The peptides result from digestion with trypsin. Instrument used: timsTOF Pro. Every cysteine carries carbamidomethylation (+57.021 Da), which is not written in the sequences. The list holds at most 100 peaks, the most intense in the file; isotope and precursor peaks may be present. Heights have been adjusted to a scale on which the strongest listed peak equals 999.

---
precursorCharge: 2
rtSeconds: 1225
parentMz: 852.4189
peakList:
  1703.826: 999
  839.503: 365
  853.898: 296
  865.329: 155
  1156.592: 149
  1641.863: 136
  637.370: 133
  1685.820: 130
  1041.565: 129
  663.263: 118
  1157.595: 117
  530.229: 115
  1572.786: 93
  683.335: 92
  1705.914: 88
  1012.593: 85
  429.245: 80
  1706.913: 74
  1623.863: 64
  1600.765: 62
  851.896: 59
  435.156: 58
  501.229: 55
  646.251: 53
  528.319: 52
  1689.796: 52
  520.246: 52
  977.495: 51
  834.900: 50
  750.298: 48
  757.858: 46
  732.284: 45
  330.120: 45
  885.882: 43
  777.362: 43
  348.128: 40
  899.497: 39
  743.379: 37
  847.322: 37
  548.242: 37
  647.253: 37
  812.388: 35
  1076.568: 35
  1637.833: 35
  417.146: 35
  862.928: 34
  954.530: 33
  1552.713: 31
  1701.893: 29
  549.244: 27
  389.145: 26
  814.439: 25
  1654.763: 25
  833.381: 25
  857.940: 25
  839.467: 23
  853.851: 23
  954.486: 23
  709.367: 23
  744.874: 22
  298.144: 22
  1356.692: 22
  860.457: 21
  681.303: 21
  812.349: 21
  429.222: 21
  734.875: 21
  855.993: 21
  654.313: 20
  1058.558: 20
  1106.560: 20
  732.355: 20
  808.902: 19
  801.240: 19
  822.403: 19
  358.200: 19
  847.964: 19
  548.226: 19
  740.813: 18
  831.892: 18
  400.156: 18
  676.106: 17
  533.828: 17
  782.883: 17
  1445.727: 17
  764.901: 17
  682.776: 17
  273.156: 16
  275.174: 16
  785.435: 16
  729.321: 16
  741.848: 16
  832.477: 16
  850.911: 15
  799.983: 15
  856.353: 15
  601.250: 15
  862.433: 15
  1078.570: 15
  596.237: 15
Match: MSESLDSDPTLVAGGPK
Confidence in the match: 0.99
Modified residues: none | Chemical formula: C71H118N18O28S | Explained intensity: 50% | Neutral mass: 1702.823 Da | Stretches of unproven order: P9-L11, A13-K17
Assignments: 348.128 -> b3; 417.146 -> b4-H2O; 429.245 -> y5; 435.156 -> b4; 520.246 -> a5; 528.319 -> y6; 530.229 -> b5-H2O; 548.242 -> b5; 549.244 -> b5 iso1; 663.263 -> b6; 732.284 -> b7-H2O; 734.875 -> y15-NH3^2+; 743.379 -> y15^2+; 750.298 -> b7; 839.503 -> y9; 847.322 -> b8-H2O; 865.329 -> b8; 954.530 -> y10; 1041.565 -> y11; 1156.592 -> y12; 1157.595 -> y12 iso1; 1356.692 -> y14; 1572.786 -> y16; 1703.826 -> parent